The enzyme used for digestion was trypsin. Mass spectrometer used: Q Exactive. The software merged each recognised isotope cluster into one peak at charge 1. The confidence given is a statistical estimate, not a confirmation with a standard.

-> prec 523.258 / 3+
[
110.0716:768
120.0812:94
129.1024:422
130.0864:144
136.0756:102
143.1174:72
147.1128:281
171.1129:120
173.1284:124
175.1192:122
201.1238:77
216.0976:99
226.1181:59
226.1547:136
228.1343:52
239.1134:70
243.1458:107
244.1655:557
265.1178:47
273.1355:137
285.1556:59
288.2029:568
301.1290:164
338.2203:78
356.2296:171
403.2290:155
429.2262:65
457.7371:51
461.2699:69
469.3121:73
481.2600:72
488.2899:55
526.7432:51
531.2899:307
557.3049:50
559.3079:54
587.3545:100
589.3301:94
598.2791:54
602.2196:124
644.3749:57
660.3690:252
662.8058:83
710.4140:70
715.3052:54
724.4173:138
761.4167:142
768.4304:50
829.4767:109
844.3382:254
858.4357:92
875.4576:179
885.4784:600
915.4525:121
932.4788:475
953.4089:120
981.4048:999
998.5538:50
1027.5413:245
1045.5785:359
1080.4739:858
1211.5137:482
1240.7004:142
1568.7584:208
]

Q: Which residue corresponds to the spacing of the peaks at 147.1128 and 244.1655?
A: The gap amounts to 97.0527; the matching residue is proline (P) at residue mass 97.0528.

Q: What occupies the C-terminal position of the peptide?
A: Residue: lysine (K).

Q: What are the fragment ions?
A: y1+ (147.1128), y2+ (244.1655), y4+ (488.2899), y5+ (587.3545), y6+ (724.4173), b2+ (301.1290), b5+ (602.2196), b6+ (715.3052), b8+ (981.4048), b9+ (1080.4739), b10+ (1211.5137), b11++ (662.8058), y1-H2O+ (129.1024), y1-NH3+ (130.0864), y2-H2O+ (226.1547), a2+ (273.1355), a8+ (953.4089), internal HVMI (481.2600), imm(H) (110.0716), imm(Y) (136.0756)

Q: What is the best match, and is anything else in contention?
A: HYEGDLEHVMIPK
Certainty: 99%

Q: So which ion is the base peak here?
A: The peak at m/z 981.4048 is assigned to b8+, which represents the first 8 residues (HYEGDLEH), charge 1+.